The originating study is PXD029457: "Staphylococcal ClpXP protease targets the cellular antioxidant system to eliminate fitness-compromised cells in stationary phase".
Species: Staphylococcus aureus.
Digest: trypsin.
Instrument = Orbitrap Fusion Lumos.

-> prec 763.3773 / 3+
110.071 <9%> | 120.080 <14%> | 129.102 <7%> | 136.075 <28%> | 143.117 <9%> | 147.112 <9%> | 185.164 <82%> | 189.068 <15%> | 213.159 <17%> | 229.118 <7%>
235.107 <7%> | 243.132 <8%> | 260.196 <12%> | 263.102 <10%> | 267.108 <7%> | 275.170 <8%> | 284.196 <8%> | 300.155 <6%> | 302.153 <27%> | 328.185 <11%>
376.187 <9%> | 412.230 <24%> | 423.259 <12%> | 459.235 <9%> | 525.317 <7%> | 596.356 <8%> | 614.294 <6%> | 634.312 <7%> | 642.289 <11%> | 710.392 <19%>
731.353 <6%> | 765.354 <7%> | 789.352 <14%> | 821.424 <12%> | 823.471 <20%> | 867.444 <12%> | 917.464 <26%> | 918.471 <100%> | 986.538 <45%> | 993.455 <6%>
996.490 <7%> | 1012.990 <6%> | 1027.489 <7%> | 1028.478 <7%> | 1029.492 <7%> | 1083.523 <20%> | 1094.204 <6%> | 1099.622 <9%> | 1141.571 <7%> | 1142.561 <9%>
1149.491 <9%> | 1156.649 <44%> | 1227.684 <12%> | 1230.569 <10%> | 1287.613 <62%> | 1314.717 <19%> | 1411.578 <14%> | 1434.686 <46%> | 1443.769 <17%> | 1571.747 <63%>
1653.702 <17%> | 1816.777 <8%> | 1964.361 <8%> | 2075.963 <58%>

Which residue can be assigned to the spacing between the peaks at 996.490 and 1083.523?
The residue mass of serine (S) is 87.032, which matches the gap of 87.033.

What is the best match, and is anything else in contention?
VIDFIEHFGFSESDLEYLK [confident, 99%]

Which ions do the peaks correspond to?
ion	m/z
immonium H	110.071
immonium F	120.080
y1-H2O	129.102
immonium Y	136.075
y1	147.112
a2	185.164
b2	213.159
internal-ID	229.118
internal-FS	235.107
internal-IE	243.132
y2	260.196
internal-DF	263.102
internal-EH	267.108
b3	328.185
internal-IDF	376.187
y3	423.259
y7	867.444
y8	996.490
y17-H2O(2+)	1029.492
y9	1083.523
y10	1230.569
y11	1287.613
y12	1434.686
y13	1571.747
y17	2075.963
Probably mixed in: MGILGIEMESAGLYLNAIHAGK (3+, m/z 763.40): b2 189.068, y3 275.170, b3 302.153, y4 412.230, y5 525.317, y7 710.392, y8 823.471, y9 986.538, y10 1099.622, y11 1156.649, y12 1227.684, y13 1314.717